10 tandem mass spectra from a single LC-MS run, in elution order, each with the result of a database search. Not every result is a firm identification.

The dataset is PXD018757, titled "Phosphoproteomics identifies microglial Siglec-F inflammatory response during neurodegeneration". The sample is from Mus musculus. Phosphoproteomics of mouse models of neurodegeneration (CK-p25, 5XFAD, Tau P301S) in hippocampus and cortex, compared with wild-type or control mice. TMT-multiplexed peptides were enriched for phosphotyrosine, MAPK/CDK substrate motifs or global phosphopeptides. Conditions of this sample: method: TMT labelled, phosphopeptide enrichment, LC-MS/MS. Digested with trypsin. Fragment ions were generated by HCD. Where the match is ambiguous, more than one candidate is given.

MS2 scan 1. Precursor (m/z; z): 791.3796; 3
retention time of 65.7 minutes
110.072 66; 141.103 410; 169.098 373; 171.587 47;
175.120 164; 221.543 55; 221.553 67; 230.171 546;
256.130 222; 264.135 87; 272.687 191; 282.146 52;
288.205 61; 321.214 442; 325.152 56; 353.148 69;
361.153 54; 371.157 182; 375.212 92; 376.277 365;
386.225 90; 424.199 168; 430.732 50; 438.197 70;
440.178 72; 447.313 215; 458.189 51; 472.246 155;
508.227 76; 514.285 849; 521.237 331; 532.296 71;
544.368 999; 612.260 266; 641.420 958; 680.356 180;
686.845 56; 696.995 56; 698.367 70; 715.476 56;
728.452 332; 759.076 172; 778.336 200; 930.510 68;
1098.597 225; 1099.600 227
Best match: [TMT6plex]-SS[Phospho]QPS[Phospho]PTTVPASDSPPAK[TMT6plex]
Chance of being right: 55%
Close rivals: [TMT6plex]-S[Phospho]SQPS[Phospho]PTTVPASDSPPAK[TMT6plex] [25%]; [TMT6plex]-SS[Phospho]QPSPT[Phospho]TVPASDSPPAK[TMT6plex] [5%]; [TMT6plex]-SS[Phospho]QPSPTT[Phospho]VPASDSPPAK[TMT6plex] [5%]
Source protein: MAP7 domain-containing protein 1 (Map7d1, A2AJI0) | Organism: Mus musculus | Precursor neutral mass: 2371.117 Da
Annotated peaks (best match): 141.103 -> int PA-CO, 169.098 -> int PA, 230.171 -> intact tag, 256.130 -> int PAS, 264.135 -> int SPP-H2O, 272.687 -> y3^2, 282.146 -> int SPP, 321.214 -> y4^2, 371.157 -> int PASD, 376.277 -> y1, 386.225 -> b2-H3PO4, 447.313 -> y2, 458.189 -> int PASDS, 514.285 -> b3-H3PO4, 544.368 -> y3, 612.260 -> b3, 641.420 -> y4, 728.452 -> y5, 778.336 -> b5-H3PO4, 930.510 -> y7, 1098.597 -> y9, 1099.600 -> y9+i

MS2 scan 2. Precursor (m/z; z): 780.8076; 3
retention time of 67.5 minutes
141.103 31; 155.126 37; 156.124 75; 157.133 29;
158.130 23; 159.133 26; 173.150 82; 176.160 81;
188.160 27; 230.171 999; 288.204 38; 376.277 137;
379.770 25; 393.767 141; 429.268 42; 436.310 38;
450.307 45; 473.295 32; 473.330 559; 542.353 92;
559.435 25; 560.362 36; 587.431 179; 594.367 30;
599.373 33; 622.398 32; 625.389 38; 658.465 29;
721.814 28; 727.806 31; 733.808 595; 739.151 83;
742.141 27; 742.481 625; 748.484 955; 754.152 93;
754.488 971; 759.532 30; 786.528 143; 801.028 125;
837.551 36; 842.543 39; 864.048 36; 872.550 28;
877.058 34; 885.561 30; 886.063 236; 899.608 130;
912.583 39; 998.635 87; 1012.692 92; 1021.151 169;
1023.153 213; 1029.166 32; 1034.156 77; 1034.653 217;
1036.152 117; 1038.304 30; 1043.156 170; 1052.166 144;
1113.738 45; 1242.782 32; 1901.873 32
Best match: [TMT6plex]-K[TMT6plex]AQIITEK[TMT6plex]T[Phospho]SPK[TMT6plex]
Chance of being right: 55%
Close rivals: [TMT6plex]-K[TMT6plex]AQIITEK[TMT6plex]TS[Phospho]PK[TMT6plex] [40%]
Source protein: Reticulon-4 (Rtn4, Q99P72) | Organism: Mus musculus | Precursor neutral mass: 2339.401 Da
Annotated peaks (best match): 230.171 -> intact tag, 376.277 -> y1, 393.767 -> b3^2, 450.307 -> b4^2, 473.330 -> y2, 542.353 -> y3-H2O, 559.435 -> a1, 560.362 -> y3, 587.431 -> b1, 658.465 -> b2, 786.528 -> b3, 885.561 -> b10-H3PO4^2, 899.608 -> b4, 1012.692 -> b5, 1113.738 -> b6, 1242.782 -> b7

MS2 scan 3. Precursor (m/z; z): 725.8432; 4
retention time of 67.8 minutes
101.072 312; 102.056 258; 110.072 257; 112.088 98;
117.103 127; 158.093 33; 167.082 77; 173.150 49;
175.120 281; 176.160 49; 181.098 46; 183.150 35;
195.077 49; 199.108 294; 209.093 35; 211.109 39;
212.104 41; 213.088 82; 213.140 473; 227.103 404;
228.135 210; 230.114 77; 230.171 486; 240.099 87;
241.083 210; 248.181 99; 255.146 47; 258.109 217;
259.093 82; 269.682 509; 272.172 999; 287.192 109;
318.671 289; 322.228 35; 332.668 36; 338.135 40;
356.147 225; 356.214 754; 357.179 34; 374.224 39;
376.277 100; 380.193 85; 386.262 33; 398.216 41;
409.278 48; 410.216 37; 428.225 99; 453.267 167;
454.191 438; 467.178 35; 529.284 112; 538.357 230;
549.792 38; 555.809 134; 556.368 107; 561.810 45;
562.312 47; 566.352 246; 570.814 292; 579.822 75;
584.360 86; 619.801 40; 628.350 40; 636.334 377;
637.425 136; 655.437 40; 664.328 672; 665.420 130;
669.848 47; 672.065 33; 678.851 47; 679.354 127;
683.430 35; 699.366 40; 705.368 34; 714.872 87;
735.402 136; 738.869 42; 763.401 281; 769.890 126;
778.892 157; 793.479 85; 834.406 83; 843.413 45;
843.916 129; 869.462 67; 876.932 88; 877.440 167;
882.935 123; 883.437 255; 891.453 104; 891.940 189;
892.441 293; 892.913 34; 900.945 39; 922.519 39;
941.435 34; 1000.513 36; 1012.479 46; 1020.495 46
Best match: [TMT6plex]-GS[Phospho]PIVQEPEEASEPK[TMT6plex]EESS[Phospho]PR
Chance of being right: 70%
Close rivals: [TMT6plex]-GS[Phospho]PIVQEPEEASEPK[TMT6plex]EES[Phospho]SPR [25%]
Source protein: Ankyrin-2 (Ank2, Q8C8R3) | Organism: Mus musculus | Precursor neutral mass: 2899.344 Da
Annotated peaks (best match): 101.072 -> imm. Q, 102.056 -> imm. E, 112.088 -> imm. R-NH3, 158.093 -> y1-NH3, 175.120 -> y1, 230.171 -> intact tag, 255.146 -> y2-NH3, 272.172 -> y2, 287.192 -> b1, 338.135 -> int EPE-H2O, 356.147 -> int EPE, 356.214 -> b2-H3PO4, 357.179 -> int VQE, 428.225 -> y4-H3PO4, 453.267 -> b3-H3PO4, 454.191 -> b2, 566.352 -> b4-H3PO4, 570.814 -> y8-H3PO4^2, 584.360 -> int EPK[TMT6plex], 619.801 -> y8^2, 636.334 -> a4, 664.328 -> b4, 665.420 -> b5-H3PO4, 678.851 -> y10-H3PO4^2, 735.402 -> a5, 763.401 -> b5, 778.892 -> y12-H3PO4^2, 793.479 -> b6-H3PO4, 843.413 -> y13-H3PO4^2, 891.453 -> b6, 891.940 -> y14-H3PO4^2, 892.441 -> y14-H3PO4^2+i, 922.519 -> b7-H3PO4, 1020.495 -> b7

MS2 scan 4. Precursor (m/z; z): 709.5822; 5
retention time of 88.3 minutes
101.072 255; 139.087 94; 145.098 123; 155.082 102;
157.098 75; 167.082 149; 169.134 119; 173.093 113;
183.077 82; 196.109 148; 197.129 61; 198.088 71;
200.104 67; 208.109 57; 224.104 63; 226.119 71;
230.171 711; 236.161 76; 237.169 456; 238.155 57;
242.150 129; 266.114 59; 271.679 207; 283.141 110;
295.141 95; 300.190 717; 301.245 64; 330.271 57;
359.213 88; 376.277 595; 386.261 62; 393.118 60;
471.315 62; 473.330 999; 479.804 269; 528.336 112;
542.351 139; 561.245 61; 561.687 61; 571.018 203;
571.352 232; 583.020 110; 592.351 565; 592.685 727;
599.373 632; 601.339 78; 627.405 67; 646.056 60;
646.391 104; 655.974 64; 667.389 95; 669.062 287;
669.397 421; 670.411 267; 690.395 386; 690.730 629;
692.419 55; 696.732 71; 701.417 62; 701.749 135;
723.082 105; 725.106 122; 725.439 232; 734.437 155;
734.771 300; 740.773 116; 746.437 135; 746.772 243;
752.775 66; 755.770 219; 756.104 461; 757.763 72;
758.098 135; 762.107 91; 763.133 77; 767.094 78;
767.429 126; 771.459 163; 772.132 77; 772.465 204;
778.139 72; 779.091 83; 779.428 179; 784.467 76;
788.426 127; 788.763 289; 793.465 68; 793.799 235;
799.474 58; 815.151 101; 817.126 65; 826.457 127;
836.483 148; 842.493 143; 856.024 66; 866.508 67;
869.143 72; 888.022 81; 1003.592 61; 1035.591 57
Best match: [TMT6plex]-ELEK[TMT6plex]PM[Oxidation]QSK[TMT6plex]PQS[Phospho]PVIQATAGS[Phospho]PK[TMT6plex]
Chance of being right: 95%
Source protein: Brefeldin A-inhibited guanine nucleotide-exchange protein 2 (Arfgef2, A2A5R2) | Organism: Mus musculus | Precursor neutral mass: 3542.875 Da
Annotated peaks: 101.072 -> imm. Q, 230.171 -> intact tag, 237.169 -> y2^2, 271.679 -> y3-H3PO4^2, 300.190 -> y4-H3PO4^2, 359.213 -> b1, 376.277 -> y1, 393.118 -> int PQS[Phospho], 473.330 -> y2, 479.804 -> b4^2, 528.336 -> b5^2, 542.351 -> y3-H3PO4, 592.351 -> b9^3, 592.685 -> b9^3+i, 599.373 -> y4-H3PO4, 601.339 -> b3, 667.389 -> b11^3, 670.411 -> y5-H3PO4, 771.459 -> y6-H3PO4, 788.426 -> b14^3, 788.763 -> b14^3+i, 842.493 -> y7-H3PO4, 888.022 -> b9^2

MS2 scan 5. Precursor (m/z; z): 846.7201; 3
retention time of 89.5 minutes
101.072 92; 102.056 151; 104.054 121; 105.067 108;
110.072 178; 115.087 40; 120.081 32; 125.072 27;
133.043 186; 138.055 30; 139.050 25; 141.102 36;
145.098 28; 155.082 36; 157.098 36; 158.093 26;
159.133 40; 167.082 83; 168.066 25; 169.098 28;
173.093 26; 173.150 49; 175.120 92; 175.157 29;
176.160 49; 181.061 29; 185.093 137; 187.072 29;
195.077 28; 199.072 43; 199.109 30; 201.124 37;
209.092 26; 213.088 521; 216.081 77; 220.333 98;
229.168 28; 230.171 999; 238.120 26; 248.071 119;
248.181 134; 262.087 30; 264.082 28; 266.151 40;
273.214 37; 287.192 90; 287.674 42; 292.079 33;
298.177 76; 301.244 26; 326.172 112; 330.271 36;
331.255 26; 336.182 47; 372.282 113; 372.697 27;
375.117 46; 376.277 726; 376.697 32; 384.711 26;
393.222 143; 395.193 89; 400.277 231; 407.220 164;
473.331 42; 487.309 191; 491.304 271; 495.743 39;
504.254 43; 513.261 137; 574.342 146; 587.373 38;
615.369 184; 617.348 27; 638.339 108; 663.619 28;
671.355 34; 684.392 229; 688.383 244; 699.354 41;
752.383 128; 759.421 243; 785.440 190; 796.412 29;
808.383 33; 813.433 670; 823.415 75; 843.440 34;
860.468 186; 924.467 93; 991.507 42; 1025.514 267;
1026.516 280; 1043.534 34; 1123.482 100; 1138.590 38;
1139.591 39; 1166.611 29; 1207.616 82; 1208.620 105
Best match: [TMT6plex]-GISQS[Phospho]EPDLSC[Carbamidomethyl]MTANM[Oxidation]DK[TMT6plex]
Chance of being right: 99%
Source protein: Voltage-dependent R-type calcium channel subunit alpha-1E (Cacna1e, Q61290) | Organism: Mus musculus | Precursor neutral mass: 2537.138 Da
Annotated peaks: 101.072 -> imm. Q, 102.056 -> imm. E, 104.054 -> imm. M, 133.043 -> imm. C(cam), 230.171 -> intact tag, 287.192 -> b1, 326.172 -> int PDL, 372.282 -> a2, 376.277 -> y1, 376.697 -> y4^2, 400.277 -> b2, 487.309 -> b3, 491.304 -> y2, 574.342 -> y3-CH4SO, 587.373 -> a4, 615.369 -> b4, 638.339 -> y3, 684.392 -> b5-H3PO4, 688.383 -> y4-CH4SO, 752.383 -> y4, 759.421 -> y5-CH4SO, 813.433 -> b6-H3PO4, 823.415 -> y5, 860.468 -> y6-CH4SO, 924.467 -> y6, 991.507 -> y7-CH4SO, 1025.514 -> b8-H3PO4, 1026.516 -> b8-H3PO4+i, 1123.482 -> b8, 1138.590 -> b9-H3PO4, 1139.591 -> b9-H3PO4+i

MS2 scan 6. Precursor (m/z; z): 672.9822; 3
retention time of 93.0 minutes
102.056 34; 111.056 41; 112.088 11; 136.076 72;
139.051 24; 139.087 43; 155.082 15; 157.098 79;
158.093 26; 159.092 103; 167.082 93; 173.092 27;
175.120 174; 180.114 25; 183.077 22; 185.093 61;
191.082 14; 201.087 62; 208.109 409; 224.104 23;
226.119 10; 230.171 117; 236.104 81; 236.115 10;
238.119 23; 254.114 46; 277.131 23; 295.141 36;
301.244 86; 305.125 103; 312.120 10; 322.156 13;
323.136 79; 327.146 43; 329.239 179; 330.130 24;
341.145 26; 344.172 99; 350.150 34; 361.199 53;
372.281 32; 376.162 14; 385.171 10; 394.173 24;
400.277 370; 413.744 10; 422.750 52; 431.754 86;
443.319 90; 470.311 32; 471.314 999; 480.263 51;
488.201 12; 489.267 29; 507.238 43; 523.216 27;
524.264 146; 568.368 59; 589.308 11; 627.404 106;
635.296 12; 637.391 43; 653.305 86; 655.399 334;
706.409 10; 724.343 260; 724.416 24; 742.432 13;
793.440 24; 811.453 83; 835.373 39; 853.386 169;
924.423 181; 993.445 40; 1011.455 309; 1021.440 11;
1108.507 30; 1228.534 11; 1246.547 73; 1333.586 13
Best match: [TMT6plex]-VAAPSSS[Phospho]PSAEAEYWR
Chance of being right: 98%
Source protein: Brefeldin A-inhibited guanine nucleotide-exchange protein 3 (Arfgef3, Q3UGY8) | Organism: Mus musculus | Precursor neutral mass: 2015.925 Da
Annotated peaks: 102.056 -> imm. E, 112.088 -> imm. R-NH3, 136.076 -> imm. Y, 157.098 -> int PS-CO, 158.093 -> y1-NH3, 159.092 -> imm. W, 167.082 -> int PS-H2O, 173.092 -> int AE-CO, 175.120 -> y1, 183.077 -> int AE-H2O, 185.093 -> int PS, 201.087 -> int AE, 230.171 -> intact tag, 301.244 -> a1, 312.120 -> int EAE-H2O, 322.156 -> int YW-CO, 329.239 -> b1, 330.130 -> int EAE, 344.172 -> y2-NH3, 350.150 -> int YW, 361.199 -> y2, 372.281 -> a2, 385.171 -> int PSAE, 400.277 -> b2, 443.319 -> a3, 471.314 -> b3, 507.238 -> y3-NH3, 524.264 -> y3, 568.368 -> b4, 627.404 -> a5, 635.296 -> y4-H2O, 637.391 -> b5-H2O, 653.305 -> y4, 655.399 -> b5, 724.343 -> y5, 724.416 -> b6-H2O, 742.432 -> b6, 811.453 -> b7-H3PO4, 835.373 -> y6-H2O, 853.386 -> y6, 924.423 -> y7, 993.445 -> y8-H2O, 1011.455 -> y8, 1108.507 -> y9

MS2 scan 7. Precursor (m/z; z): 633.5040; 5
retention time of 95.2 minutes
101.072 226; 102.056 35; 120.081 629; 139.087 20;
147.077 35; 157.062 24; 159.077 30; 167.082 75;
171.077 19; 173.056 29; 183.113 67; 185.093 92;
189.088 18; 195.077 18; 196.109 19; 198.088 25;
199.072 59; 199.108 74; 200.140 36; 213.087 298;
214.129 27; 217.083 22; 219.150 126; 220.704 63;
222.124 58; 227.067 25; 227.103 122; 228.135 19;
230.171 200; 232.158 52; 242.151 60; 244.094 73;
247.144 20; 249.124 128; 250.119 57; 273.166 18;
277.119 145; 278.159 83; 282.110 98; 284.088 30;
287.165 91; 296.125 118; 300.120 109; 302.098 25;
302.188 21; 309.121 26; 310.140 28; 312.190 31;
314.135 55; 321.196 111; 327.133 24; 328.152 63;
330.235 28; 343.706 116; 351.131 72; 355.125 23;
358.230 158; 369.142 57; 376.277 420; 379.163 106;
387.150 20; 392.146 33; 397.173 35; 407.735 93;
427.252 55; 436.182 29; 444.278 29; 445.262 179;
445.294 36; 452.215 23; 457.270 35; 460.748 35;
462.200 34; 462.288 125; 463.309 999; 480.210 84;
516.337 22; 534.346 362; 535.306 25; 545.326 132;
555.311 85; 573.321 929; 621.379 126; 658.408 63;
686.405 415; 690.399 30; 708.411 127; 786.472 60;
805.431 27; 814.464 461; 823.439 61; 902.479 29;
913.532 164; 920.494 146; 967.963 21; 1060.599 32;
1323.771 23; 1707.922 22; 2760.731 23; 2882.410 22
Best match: [TMT6plex]-QSQIQVFEDGADTTS[Phospho]PETPDSSASK[TMT6plex]
Chance of being right: 50%
Close rivals: [TMT6plex]-QSQIQVFEDGADTTSPET[Phospho]PDSSASK[TMT6plex] [30%]; [TMT6plex]-QSQIQVFEDGADTT[Phospho]SPETPDSSASK[TMT6plex] [10%]; [TMT6plex]-QSQIQVFEDGADT[Phospho]TSPETPDSSASK[TMT6plex] [5%]
Source protein: Dynactin subunit 1 (Dctn1, O08788) | Organism: Mus musculus | Precursor neutral mass: 3162.484 Da
Annotated peaks (best match): 101.072 -> imm. Q, 102.056 -> imm. E, 120.081 -> imm. F, 159.077 -> int SA, 173.056 -> int DG, 185.093 -> int PD-CO, 189.088 -> int DT-CO, 199.072 -> int DT-H2O, 199.108 -> int TP, 200.140 -> int QV-CO, 213.087 -> int PD, 217.083 -> int DT, 219.150 -> int VF-CO, 227.103 -> int PE, 228.135 -> int QV, 230.171 -> intact tag, 232.158 -> y2^2, 242.151 -> int QI, 244.094 -> int DGA, 247.144 -> int VF, 249.124 -> int FE-CO, 277.119 -> int FE, 282.110 -> int PDS-H2O, 284.088 -> int EDG-H2O, 296.125 -> int TPD-H2O, 300.120 -> int PDS, 302.098 -> int EDG, 302.188 -> y4-H2O^2, 310.140 -> int PET-H2O, 314.135 -> int TPD, 328.152 -> int PET, 330.235 -> a1, 358.230 -> b1, 376.277 -> y1, 387.150 -> int PDSS, 392.146 -> int FED, 427.252 -> b2-H2O, 445.262 -> b2, 445.294 -> y2-H2O, 460.748 -> y7^2, 463.309 -> y2, 516.337 -> y3-H2O, 534.346 -> y3, 545.326 -> a3, 555.311 -> b3-H2O, 573.321 -> b3, 621.379 -> y4, 658.408 -> a4, 686.405 -> b4, 690.399 -> y5-H2O, 708.411 -> y5, 786.472 -> a5, 805.431 -> y6-H2O, 814.464 -> b5, 823.439 -> y6, 902.479 -> y7-H2O, 913.532 -> b6, 920.494 -> y7, 1060.599 -> b7

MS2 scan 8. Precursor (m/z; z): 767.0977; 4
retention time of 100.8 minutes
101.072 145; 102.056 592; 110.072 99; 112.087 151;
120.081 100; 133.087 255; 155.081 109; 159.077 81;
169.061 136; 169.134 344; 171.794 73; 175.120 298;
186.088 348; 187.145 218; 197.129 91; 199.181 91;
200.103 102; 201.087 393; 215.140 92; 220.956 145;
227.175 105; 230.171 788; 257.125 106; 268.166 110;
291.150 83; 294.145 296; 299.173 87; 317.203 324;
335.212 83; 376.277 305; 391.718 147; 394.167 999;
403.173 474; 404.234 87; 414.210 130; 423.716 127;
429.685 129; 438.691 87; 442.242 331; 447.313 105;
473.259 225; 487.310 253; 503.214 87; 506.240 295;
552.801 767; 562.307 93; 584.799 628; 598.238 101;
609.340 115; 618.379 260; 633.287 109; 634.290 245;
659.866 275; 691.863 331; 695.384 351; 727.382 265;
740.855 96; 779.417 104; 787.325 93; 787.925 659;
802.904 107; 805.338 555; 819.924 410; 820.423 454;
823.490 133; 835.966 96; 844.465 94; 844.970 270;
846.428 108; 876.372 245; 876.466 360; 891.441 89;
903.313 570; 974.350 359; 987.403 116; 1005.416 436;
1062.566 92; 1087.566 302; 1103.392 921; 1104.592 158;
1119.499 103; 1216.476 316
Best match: [TMT6plex]-SSS[Phospho]C[Carbamidomethyl]GDAELLGQATLPVGS[Phospho]PSRPM[Oxidation]SR
Chance of being right: 90%
Close rivals: [TMT6plex]-SS[Phospho]SC[Carbamidomethyl]GDAELLGQATLPVGS[Phospho]PSRPM[Oxidation]SR [5%]
Source protein: Phospholipid transfer protein C2CD2L (C2cd2l, Q80X80) | Organism: Mus musculus | Precursor neutral mass: 3064.362 Da
Annotated peaks (best match): 101.072 -> imm. Q, 102.056 -> imm. E, 112.087 -> imm. R-NH3, 175.120 -> y1, 230.171 -> intact tag, 257.125 -> int GQA, 299.173 -> int LGQ, 317.203 -> b1, 391.718 -> y7-CH4SO^2, 404.234 -> b2, 423.716 -> y7^2, 442.242 -> y4-CH4SO, 473.259 -> b3-H3PO4, 506.240 -> y4, 584.799 -> y11-H3PO4^2, 633.287 -> b4-H3PO4, 691.863 -> y13-H3PO4^2, 727.382 -> y14-H3PO4^2, 740.855 -> y13^2, 805.338 -> b6-H3PO4, 819.924 -> y16-H3PO4^2, 820.423 -> y16-H3PO4^2+i, 846.428 -> y7, 876.372 -> b7-H3PO4, 876.466 -> y17-H3PO4^2, 903.313 -> b6, 974.350 -> b7, 1005.416 -> b8-H3PO4, 1103.392 -> b8, 1216.476 -> b9

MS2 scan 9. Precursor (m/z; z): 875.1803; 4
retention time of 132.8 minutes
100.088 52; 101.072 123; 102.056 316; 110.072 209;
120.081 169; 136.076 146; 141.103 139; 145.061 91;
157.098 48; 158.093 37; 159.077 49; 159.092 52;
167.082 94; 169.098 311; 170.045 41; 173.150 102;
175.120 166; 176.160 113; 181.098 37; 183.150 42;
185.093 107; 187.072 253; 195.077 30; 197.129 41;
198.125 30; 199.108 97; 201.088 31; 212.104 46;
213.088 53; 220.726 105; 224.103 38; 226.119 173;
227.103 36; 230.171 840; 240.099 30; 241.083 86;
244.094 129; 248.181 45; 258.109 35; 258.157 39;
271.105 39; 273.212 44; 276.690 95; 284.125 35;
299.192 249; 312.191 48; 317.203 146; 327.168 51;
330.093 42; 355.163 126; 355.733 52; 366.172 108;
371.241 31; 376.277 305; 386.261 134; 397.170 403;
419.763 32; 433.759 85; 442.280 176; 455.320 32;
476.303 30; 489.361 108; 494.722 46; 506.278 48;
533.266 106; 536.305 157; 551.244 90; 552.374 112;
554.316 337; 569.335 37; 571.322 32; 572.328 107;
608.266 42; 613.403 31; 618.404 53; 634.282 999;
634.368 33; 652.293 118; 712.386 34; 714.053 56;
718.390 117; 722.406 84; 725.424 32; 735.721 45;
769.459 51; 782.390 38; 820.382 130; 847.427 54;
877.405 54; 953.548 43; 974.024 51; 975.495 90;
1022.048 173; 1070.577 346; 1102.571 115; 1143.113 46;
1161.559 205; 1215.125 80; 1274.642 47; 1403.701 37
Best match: [TMT6plex]-S[Phospho]PGTPAGEGSGSPPK[TMT6plex]WQIGEQEFEALM[Oxidation]R
Chance of being right: 90%
Source protein: Alpha-adducin (Add1, Q9QYC0) | Organism: Mus musculus | Precursor neutral mass: 3496.692 Da
Annotated peaks: 101.072 -> imm. Q, 102.056 -> imm. E, 120.081 -> imm. F, 158.093 -> y1-NH3, 159.092 -> imm. W, 175.120 -> y1, 226.119 -> int PAG, 230.171 -> intact tag, 240.099 -> int AGE-H2O, 244.094 -> int GEG, 258.109 -> int AGE, 258.157 -> y2-CH4SO, 327.168 -> int GTPA, 355.163 -> int PAGE, 371.241 -> y3-CH4SO, 397.170 -> b1, 442.280 -> y4-CH4SO, 506.278 -> y4, 551.244 -> b3, 552.374 -> int PPK[TMT6plex], 554.316 -> b4-H3PO4, 571.322 -> y5-CH4SO, 634.282 -> b4-H2O, 652.293 -> b4, 718.390 -> y6-CH4SO, 722.406 -> b6-H3PO4, 769.459 -> int PK[TMT6plex]WQ, 782.390 -> y6, 820.382 -> b6, 877.405 -> b7, 975.495 -> y8-CH4SO, 1070.577 -> y16-CH4SO^2, 1102.571 -> y16^2, 1161.559 -> y10-CH4SO, 1274.642 -> y11-CH4SO

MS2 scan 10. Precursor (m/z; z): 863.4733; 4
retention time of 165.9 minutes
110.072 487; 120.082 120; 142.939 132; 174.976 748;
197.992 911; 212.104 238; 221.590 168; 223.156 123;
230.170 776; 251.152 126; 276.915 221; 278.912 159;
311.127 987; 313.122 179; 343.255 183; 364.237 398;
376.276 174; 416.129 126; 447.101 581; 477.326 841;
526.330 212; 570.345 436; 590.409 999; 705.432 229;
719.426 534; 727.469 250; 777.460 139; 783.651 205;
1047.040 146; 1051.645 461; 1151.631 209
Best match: [TMT6plex]-LSAS[Phospho]PQEVGK[TMT6plex]PYLESFQPNLHITK[TMT6plex]
Chance of being right: 80%
Close rivals: [TMT6plex]-LS[Phospho]ASPQEVGK[TMT6plex]PYLESFQPNLHITK[TMT6plex] [10%]
Source protein: Reticulon-4 (Rtn4, Q99P72) | Organism: Mus musculus | Precursor neutral mass: 3449.864 Da
Annotated peaks (best match): 110.072 -> imm. H, 120.082 -> imm. F, 212.104 -> int PN, 223.156 -> int LH-CO, 230.170 -> intact tag, 251.152 -> int LH, 343.255 -> b1, 364.237 -> y4^2, 376.276 -> y1, 477.326 -> y2, 526.330 -> y7^2, 570.345 -> b4-H3PO4, 590.409 -> y3, 719.426 -> b10-H3PO4^2, 727.469 -> y4, 1051.645 -> y7, 1151.631 -> b17-H3PO4^2